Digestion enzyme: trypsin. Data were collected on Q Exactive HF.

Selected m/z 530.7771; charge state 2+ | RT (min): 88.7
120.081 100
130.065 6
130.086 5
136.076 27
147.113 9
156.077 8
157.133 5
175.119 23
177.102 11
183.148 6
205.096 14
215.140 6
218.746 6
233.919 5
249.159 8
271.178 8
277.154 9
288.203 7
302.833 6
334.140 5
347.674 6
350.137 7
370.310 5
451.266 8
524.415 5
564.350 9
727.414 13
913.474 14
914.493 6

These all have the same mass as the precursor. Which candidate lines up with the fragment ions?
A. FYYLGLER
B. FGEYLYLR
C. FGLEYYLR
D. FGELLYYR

Candidate B.

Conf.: 99%
Assigned peaks: 120.08 immonium F, 136.08 immonium Y, 175.12 y1, 205.10 b2, 913.47 y7, 727.41 y5, 177.10 a2, 564.35 y4, 277.15 int. YL, 249.16 int. YL-28, 451.27 y3, 271.18 y2-17, 350.14 int. GEY, 288.20 y2, 334.14 b3